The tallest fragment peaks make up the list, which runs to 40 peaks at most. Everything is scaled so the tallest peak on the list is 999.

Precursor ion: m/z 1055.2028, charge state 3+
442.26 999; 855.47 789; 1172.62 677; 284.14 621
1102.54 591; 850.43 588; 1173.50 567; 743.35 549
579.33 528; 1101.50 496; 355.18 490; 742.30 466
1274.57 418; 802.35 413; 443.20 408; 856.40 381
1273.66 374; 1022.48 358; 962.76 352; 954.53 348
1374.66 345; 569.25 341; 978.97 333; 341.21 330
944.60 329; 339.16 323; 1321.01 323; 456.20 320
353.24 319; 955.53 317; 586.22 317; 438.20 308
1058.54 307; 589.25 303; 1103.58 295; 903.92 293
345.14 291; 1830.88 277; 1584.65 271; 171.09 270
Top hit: IGVSIDESEQLYPEQTTTAFVIYHPVAR (confidence 0.90)
Modified residues: none
Elemental formula: C143H219N35O46
Theoretical neutral mass: 3162.5873 Da
Explained intensity: 48%
Backbone bonds with an ion: 13 of 27
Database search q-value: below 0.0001
From protein: Methionine synthase (Tery_2492, Q111X5)
Protein positions: 1193-1220
Precursor neutral mass: 3162.587 Da
Peak labels: 171.09 = b2, 339.16 = b4-H2O, 345.14 = y3, 442.26 = y4, 443.20 = y4 13C, 579.33 = y5, 742.30 = y6, 802.35 = y14++, 855.47 = y7, 856.40 = y7 13C, 954.53 = y8, 1058.54 = b10, 1101.50 = y9, 1172.62 = y10, 1173.50 = y10 13C, 1273.66 = y11, 1374.66 = y12

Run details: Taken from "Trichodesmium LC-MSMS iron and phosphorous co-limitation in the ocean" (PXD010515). Organism: Trichodesmium erythraeum IMS101. Conditions of this sample: strain: IMS101. The digesting enzyme was trypsin. The peptides were measured on Orbitrap Fusion. Fragment m/z values are accurate only to about 0.5.